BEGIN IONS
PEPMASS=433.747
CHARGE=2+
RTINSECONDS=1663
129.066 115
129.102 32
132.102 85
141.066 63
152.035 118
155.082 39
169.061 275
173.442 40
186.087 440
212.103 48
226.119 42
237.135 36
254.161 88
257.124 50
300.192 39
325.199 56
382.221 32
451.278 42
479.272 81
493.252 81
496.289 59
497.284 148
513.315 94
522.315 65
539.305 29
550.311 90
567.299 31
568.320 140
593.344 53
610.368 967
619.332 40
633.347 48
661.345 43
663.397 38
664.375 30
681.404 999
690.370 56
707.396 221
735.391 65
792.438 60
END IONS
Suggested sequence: GQAPRGPAL - 99%
Modified residues: none; Chemical formula: C37H63N13O11; Bond coverage: 5 of 8; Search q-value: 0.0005; Protein: Proline and serine-rich protein 2 (PROSER2, Q86WR7); Protein's organism: Homo sapiens; Precursor neutral mass: 865.479 Da; Order not shown by the fragments: G1-Q2, R5-G6, P7-A8
Peak labels: {"681.404": "y(7)+", "610.368": "y(6)+", "186.087": "b(2)+", "169.061": "b(2)-NH3+", "707.396": "a(8)+", "513.315": "y(5)+", "254.161": "int PR", "132.102": "y(1)+", "493.252": "b(5)-NH3+", "479.272": "int PRGPA", "735.391": "b(8)+", "792.438": "y(8)-NH3+", "496.289": "y(5)-NH3+", "325.199": "int APR", "593.344": "y(6)-NH3+", "257.124": "b(3)+", "226.119": "int GPA", "155.082": "int GP", "300.192": "y(3)+", "382.221": "int APRG", "567.299": "b(6)+", "664.375": "y(7)-NH3+", "539.305": "a(6)+"}

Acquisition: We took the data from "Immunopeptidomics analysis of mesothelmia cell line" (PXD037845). Derived from Homo sapiens. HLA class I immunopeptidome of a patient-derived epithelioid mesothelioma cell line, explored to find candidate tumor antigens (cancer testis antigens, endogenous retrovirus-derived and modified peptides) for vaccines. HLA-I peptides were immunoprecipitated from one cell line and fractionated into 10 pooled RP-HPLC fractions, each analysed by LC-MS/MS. A protease was not used on the sample before the peptides were measured. The instrument was Orbitrap Fusion.